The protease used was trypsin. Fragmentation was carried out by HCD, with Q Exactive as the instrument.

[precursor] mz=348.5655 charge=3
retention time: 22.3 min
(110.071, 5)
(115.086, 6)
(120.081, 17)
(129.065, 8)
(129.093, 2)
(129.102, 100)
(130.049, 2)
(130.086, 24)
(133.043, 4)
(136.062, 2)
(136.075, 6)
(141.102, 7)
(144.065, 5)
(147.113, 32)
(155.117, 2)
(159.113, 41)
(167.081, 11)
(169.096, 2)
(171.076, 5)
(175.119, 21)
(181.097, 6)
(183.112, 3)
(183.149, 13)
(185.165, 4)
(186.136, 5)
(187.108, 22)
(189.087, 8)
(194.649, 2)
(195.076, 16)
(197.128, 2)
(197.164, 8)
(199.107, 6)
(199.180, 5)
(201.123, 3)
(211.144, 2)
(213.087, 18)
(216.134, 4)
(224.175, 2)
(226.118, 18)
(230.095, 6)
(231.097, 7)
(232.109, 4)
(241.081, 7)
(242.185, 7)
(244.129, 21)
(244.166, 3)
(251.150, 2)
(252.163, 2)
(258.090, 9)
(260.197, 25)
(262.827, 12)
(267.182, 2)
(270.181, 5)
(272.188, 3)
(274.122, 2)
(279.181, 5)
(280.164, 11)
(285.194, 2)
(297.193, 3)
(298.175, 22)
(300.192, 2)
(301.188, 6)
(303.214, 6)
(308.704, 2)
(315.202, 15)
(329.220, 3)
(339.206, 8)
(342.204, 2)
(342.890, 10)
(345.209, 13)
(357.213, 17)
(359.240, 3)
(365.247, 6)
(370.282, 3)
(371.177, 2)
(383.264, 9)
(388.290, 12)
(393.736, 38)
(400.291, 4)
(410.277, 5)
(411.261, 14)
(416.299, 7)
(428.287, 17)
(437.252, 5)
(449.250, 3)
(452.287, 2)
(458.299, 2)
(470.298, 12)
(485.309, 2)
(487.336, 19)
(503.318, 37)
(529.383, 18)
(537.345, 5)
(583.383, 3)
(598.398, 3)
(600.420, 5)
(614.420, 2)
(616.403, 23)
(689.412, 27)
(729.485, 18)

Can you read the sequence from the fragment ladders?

A precursor at m/z 348.5655 with charge 3+ means a neutral mass of 1042.675 Da.

y ladder as read from the C-terminus, with water plus a proton (19.018) as the base:
y1 147.113: +128.095 = K
y2 260.197: +113.084 = L/I
y3 388.290: +128.093 = K
y4 503.318: +115.028 = D
y5 616.403: +113.085 = L/I
y6 729.485: +113.082 = L/I
Gap from the last y ion to MH+: 314.20 = an unassigned stretch

From a start of one proton (1.007), the b ions read from the N-terminal end:
b2 216.134: +215.127 = a gap, perhaps K + S
b3 315.202: +99.068 = V
b4 428.287: +113.085 = L/I

Sequence with mass gaps: [215.127]VLLDKLK. Mass does not tell L from I, so L stands for either.

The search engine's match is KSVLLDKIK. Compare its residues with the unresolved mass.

The gap of 215.127 is KS, calculated 215.127.
Whole peptide: calculated 1042.675 Da, measured 1042.675.

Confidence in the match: 99%
Annotated peaks:
m/z 129.102: y1-H2O
m/z 503.318: y4
m/z 147.113: y1
m/z 260.197: y2
m/z 130.086: y1-NH3
m/z 616.403: y5
m/z 298.175: b3-NH3
m/z 729.485: y6
m/z 357.213: int(LDK)
m/z 428.287: b4
m/z 315.202: b3
m/z 411.261: b4-NH3
m/z 388.290: y3
m/z 470.298: int(LLDK)
m/z 342.890: precursor-NH3+++
m/z 242.185: y2-H2O
m/z 199.107: b2-NH3
m/z 365.247: y6++
m/z 186.136: y3-NH3++
m/z 410.277: b4-H2O
m/z 400.291: a4
m/z 216.134: b2
m/z 297.193: b3-H2O
m/z 370.282: y3-H2O
m/z 458.299: y8++
m/z 308.704: y5++
m/z 252.163: y4++
m/z 300.192: y5-NH3++
m/z 342.204: int(LLD)
m/z 194.649: y3++
m/z 485.309: y4-H2O